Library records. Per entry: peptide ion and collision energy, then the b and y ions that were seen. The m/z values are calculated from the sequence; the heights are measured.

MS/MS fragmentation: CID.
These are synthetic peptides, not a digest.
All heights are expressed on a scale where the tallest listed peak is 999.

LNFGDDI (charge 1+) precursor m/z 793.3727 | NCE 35
- 228.134[30] b2
- 247.129[10] y2
- 362.156[10] y3
- 375.203[70] b3
- 419.177[30] y4
- 432.224[30] b4
- 547.251[250] b5
- 566.246[999] y5
- 662.278[559] b6
- 680.289[100] y6

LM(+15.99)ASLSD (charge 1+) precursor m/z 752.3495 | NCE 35
- 221.077[20] y2
- 261.127[100] b2
- 332.164[200] b3
- 334.161[80] y3
- 419.196[260] b4
- 421.193[20] y4
- 492.230[380] y5
- 532.280[999] b5
- 619.312[350] b6
- 639.265[40] y6

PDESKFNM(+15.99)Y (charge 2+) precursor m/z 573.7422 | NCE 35
- 182.081[182] y1
- 213.087[545] b2
- 329.117[272] y2
- 342.130[454] b3
- 409.688[182] b7 2+
- 429.162[363] b4
- 443.159[272] y3
- 483.205[999] b8 2+
- 557.257[545] b5
- 590.228[182] y4
- 704.325[272] b6
- 718.323[182] y5
- 805.355[636] y6
- 818.368[272] b7
- 934.398[908] y7
- 965.403[182] b8
- 1049.424[636] y8

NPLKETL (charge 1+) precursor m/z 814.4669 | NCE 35
- 325.187[340] b3
- 362.192[10] y3
- 453.282[430] b4
- 490.287[480] y4
- 582.325[929] b5
- 603.371[230] y5
- 683.372[999] b6
- 700.424[300] y6

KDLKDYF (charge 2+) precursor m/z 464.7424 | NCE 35
- 166.086[363] y1
- 244.129[91] b2
- 300.671[91] b5 2+
- 329.150[409] y2
- 357.213[136] b3
- 382.203[363] b6 2+
- 444.177[45] y3
- 485.308[182] b4
- 572.271[136] y4
- 600.335[182] b5
- 685.356[454] y5
- 763.398[363] b6
- 800.383[999] y6